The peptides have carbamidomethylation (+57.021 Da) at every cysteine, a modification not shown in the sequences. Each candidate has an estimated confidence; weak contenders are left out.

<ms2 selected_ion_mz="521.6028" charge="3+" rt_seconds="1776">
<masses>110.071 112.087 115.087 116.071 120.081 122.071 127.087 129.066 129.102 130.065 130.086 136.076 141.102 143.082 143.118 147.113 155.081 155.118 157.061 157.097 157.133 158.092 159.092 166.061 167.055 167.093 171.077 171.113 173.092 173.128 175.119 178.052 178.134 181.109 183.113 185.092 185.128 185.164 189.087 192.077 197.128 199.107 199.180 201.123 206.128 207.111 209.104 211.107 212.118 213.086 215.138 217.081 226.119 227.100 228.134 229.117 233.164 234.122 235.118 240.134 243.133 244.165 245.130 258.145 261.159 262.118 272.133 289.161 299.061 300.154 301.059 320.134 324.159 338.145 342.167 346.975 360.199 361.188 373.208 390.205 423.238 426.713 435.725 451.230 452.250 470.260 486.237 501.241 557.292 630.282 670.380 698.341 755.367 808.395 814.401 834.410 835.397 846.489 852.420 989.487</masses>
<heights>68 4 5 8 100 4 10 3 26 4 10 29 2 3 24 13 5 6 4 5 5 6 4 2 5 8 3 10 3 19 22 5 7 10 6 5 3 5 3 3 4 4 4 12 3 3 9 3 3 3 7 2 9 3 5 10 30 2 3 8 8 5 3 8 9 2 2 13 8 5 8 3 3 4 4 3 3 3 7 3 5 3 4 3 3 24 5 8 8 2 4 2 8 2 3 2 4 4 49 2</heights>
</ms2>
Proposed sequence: LFLEAHPGAYTTSR
Confidence: 0.70
Observed mass: 1561.787 Da
Peak assignments:
mz,ion
175.119,y1
698.341,y6
755.367,y7
852.420,y8
426.713,y8 2+
989.487,y9
261.159,b2
158.092,y1-NH3
834.410,y8-H2O
835.397,y8-NH3
486.237,y9-H2O 2+
233.164,a2
127.087,internal PG-CO
129.066,internal GA
155.081,internal PG
171.077,internal TS-H2O
181.109,internal AH-CO
189.087,internal TS
209.104,internal AH
215.138,internal LE-CO
226.119,internal PGA
235.118,internal HP
243.133,internal LE
320.134,internal EAH-H2O
338.145,internal EAH
390.205,internal FLE
451.230,internal LEAH
110.071,imm. H
112.087,imm. R-NH3
120.081,imm. F
136.076,imm. Y

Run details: Protein cleavage by trypsin. Fragmented by HCD.